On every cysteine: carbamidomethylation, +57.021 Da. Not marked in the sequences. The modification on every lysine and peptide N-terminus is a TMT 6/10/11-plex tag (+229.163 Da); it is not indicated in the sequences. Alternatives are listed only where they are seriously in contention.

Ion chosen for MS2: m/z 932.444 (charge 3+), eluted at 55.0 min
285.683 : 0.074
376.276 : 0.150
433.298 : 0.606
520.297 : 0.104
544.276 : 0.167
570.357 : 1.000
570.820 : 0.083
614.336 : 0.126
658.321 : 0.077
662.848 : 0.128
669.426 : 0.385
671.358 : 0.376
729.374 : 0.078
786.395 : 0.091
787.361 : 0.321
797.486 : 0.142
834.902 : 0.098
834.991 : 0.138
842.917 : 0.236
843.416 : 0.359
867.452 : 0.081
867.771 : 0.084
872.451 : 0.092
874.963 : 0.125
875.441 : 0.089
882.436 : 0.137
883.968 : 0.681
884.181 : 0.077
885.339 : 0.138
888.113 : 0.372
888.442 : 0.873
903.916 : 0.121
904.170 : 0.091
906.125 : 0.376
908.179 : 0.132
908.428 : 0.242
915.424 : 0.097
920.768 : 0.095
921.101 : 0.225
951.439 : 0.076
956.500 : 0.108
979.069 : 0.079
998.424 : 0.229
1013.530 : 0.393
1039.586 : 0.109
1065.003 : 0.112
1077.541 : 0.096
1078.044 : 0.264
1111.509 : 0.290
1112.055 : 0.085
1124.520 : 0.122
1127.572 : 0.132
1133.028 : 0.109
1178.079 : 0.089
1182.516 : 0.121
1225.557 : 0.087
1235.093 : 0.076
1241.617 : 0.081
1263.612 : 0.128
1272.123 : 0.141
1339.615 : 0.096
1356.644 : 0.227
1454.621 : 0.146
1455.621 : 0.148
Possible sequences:
  NMS[+79.9663]NEIINNDNSTNQQVHGK	very high
Elemental formula: C105[13C]8H186N33[15N]2O43PS; Calculated monoisotopic mass: 2794.3111 Da; Share of listed intensity explained: 53%; Bonds covered: 14 of 19; Protein: Uncharacterized protein (PF3D7_0321700, O97291); Position in protein: 542-561; Organism: Plasmodium falciparum; Observed mass: 2794.310 Da; Order taken from the database: N1-S3, N4-E5, N9-D10, N14-Q15
Fragment ions:
y3^2	285.68
y1	376.28
y2	433.30
y7^2	520.30
b3-98	544.28
y3	570.36
y8^2	570.82
y9^2	614.34
b4-98	658.32
y10-17^2	662.85
y4	669.43
y10^2	671.36
b5-98	787.36
y5	797.49
y13^2	842.92
y13^2 iso1	843.42
b5	885.34
b6	998.42
b7-98	1013.53
y7	1039.59
y17^2	1077.54
b7	1111.51
y18-98^2	1112.06
b8-98	1127.57
b18-98^2	1133.03
b8	1225.56
b9-98	1241.62
b10-98	1356.64
b10	1454.62
b10 iso1	1455.62

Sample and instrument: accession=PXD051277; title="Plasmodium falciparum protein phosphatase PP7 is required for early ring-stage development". This one is from Plasmodium falciparum 3D7. The protease here was trypsin. These are CID spectra acquired on Orbitrap Eclipse.